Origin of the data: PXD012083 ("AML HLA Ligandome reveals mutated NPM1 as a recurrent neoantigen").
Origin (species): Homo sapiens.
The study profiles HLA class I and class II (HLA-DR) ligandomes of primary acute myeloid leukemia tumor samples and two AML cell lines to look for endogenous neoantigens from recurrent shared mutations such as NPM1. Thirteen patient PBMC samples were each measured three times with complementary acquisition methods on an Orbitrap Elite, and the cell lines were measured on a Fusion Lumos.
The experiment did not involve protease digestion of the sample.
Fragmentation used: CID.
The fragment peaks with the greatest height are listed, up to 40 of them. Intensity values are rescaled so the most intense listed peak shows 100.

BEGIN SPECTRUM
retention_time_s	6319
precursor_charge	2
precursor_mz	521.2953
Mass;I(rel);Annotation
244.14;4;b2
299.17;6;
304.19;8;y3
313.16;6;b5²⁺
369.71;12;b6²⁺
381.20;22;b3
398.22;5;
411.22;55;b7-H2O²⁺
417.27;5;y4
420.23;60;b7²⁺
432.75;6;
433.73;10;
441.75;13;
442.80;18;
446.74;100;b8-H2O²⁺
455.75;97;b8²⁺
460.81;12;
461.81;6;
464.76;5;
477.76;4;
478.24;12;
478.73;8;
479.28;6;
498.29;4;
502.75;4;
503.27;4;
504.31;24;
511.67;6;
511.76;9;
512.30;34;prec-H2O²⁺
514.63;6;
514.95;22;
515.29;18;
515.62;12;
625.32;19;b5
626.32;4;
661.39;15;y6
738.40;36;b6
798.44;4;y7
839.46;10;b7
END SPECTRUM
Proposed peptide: SRHPFLTAL
Match confidence: firm
Formula: C48H76N14O12; Calculated mass: 1040.5767 Da; Mass error: -0.6 ppm; Backbone bonds with an ion: 6 of 8; Protein: RAC-alpha serine/threonine-protein kinase (AKT1, P31749); Taxon: Homo sapiens; Neutral mass: 1040.576 Da; Residues the ladder does not order: S1-R2, P4-F5